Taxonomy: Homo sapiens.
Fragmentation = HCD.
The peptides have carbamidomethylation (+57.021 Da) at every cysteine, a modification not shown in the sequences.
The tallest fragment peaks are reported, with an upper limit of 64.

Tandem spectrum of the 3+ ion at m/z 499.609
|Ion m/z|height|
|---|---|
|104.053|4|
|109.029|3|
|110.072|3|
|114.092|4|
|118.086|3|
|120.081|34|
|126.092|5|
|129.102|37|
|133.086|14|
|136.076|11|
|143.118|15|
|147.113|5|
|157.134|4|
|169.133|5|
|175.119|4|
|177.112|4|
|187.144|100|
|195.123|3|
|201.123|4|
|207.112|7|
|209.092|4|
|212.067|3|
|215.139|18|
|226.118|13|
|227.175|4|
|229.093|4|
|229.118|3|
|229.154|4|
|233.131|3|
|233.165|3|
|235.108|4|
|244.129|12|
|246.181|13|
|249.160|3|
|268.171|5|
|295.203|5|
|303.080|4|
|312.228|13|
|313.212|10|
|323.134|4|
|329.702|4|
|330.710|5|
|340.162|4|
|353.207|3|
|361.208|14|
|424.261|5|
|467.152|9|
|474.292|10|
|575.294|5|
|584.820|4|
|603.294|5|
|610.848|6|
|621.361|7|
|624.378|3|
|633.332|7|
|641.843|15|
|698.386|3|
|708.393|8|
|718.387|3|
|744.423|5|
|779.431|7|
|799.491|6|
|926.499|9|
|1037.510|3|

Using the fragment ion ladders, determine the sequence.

Converting the precursor at m/z 499.609 (3+) to neutral mass gives 1495.805 Da.

Start at 19.018 (water plus a proton) and follow the y series from the C-terminus:
y1 118.086: +99.068 = V
y2 246.181: +128.095 = K
y3 361.208: +115.027 = D
y4 474.292: +113.084 = L/I
y5 621.361: +147.069 = F
y6 708.393: +87.032 = S
y7 779.431: +71.038 = A
y8 926.499: +147.068 = F
MH+ - last y ion: 570.31 = a gap (residues unknown)

b ladder (N-terminus first), start = proton (1.007):
b2 215.139: +214.132 = possibly L/I + T (order not shown)
b(n) 718.387: +503.248 = a gap (residues unknown)

Between the cleavages of b 215.139 and y 926.499, by the precursor mass: 356.18 = a gap (residues unknown)

So far the sequence reads (214.132 Da)(356.18 Da)FASFLDKV, with masses in place of the unread parts. Read L as L or I.

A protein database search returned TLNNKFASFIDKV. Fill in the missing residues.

TL weighs 214.132, for the gap of 214.132.
NNK weighs 356.181, for the gap of 356.18.
The peptide's calculated mass is 1495.803 Da.

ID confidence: almost certain, 99%
Peak assignments:
mz,ion
118.09,y1
246.18,y2
361.21,y3
474.29,y4
621.36,y5
708.39,y6
779.43,y7
926.50,y8
584.82,y10^2+
641.84,y11^2+
698.39,y12^2+
215.14,b2
718.39,b6
229.15,y2-17
633.33,y11-17^2+
187.14,a2
201.12,int ID-28
207.11,int SF-28
229.09,int NN
229.12,int ID
235.11,int SF
244.13,int DK
120.08,immonium F